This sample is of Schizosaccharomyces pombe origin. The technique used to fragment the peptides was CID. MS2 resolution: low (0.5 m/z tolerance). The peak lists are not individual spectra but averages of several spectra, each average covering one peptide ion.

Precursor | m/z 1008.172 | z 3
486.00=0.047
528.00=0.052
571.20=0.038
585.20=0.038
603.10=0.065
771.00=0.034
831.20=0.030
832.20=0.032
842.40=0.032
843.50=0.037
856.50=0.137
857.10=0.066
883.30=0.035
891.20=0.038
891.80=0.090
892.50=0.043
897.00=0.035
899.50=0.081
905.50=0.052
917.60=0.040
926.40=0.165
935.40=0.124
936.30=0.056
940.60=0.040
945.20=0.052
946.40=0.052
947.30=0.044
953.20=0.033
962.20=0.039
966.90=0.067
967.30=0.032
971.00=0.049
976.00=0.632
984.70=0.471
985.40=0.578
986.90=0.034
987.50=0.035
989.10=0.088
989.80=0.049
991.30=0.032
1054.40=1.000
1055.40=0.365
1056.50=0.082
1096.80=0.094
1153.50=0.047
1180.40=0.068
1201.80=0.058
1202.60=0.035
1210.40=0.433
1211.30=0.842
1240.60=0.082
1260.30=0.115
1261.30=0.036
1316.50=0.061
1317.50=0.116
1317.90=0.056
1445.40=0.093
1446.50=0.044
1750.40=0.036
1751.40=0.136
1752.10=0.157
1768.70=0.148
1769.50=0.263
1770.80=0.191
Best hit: VSMADVPMPYSHPVEAASVPNADVVVAAAK [90%]
PTMs: none
Calculated mass: 3021.4940 Da
Intensity explained: 50%
Source protein: Pyruvate dehydrogenase E1 component subunit beta, mitochondrial (pdb1, Q09171)
Location: 331-360
Taxon: Schizosaccharomyces pombe
Residues whose order the peaks leave open: V1-A4, P7-M8, P9-A16, P20-N21, A22-K30
Ions assigned: 528.00 y11++, 585.20 b6-H2O, 603.10 b6, 831.20 b8, 843.50 y9, 856.50 b16++, 891.80 b17++, 926.40 b18-H2O++, 935.40 b18++, 976.00 b19-H2O++, 985.40 b19++, 1054.40 y11, 1055.40 y11 M+1, 1096.80 y22++, 1210.40 y24++, 1240.60 y13, 1260.30 y25++, 1317.50 y26++